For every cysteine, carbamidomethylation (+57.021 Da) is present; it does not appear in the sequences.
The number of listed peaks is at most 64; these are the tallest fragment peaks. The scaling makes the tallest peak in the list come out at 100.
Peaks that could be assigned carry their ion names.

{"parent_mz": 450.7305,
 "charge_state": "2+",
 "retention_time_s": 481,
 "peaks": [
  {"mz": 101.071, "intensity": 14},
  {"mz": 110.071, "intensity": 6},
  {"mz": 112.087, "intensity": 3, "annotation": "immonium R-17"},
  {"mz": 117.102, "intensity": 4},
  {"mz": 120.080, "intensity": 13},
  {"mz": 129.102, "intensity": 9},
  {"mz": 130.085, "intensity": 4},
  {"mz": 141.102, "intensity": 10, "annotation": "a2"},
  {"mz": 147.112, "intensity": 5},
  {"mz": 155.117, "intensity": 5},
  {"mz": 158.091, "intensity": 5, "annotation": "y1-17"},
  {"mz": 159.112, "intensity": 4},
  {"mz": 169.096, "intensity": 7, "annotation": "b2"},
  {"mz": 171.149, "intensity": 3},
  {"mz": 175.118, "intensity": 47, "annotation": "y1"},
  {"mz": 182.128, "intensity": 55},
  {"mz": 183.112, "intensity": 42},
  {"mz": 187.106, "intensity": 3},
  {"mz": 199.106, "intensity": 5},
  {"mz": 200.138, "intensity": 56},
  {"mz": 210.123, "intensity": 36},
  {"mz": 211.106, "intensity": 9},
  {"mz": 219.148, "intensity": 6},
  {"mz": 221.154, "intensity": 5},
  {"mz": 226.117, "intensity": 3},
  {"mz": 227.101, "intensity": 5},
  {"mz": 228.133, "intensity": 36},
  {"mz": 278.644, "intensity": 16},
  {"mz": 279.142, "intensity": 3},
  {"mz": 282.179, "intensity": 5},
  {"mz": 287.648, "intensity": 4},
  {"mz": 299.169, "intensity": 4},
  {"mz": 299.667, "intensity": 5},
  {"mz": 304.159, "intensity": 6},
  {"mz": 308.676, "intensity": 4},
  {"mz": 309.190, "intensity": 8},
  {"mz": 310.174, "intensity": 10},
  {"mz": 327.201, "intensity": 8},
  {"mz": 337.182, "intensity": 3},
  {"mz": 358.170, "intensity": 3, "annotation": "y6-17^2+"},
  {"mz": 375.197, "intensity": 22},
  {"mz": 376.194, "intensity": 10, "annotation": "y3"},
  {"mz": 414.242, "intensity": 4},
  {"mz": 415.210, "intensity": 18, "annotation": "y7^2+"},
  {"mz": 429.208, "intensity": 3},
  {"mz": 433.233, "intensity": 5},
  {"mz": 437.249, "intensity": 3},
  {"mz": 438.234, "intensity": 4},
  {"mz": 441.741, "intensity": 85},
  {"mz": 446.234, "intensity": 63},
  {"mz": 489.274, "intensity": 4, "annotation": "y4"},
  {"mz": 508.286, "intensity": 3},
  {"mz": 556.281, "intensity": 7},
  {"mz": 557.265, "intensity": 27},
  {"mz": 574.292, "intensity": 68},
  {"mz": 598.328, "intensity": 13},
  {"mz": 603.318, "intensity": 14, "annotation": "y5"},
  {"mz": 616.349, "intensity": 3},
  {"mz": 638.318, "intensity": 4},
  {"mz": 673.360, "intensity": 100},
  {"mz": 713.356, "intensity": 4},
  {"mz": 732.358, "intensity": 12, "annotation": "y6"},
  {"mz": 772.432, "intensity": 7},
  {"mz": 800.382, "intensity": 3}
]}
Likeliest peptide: APENLSNR (prob. 0.90)
Modified residues: none | Molecular formula: C36H61N13O14 | Mass error: +0.4 ppm | Cleavages seen: 6 of 7 | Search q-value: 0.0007 | Order not shown by the fragments: S6-N7
Looks chimeric with: QVVQAAER (2+), giving b2 228.133, y2 304.159, b3 327.201, y3 375.197, y4 446.234, y5 574.292, y6 673.360, y7 772.432

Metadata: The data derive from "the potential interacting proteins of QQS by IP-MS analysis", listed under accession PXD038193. Source species: Arabidopsis thaliana. Experimental condition: material: anthers; time: flower stage 12-15; genotype: QQS overexpression (35S:QQS-GFP); extract: anti-GFP immunoprecipitation. Cleaved with trypsin. MS instrument: LTQ | fragmentation: HCD.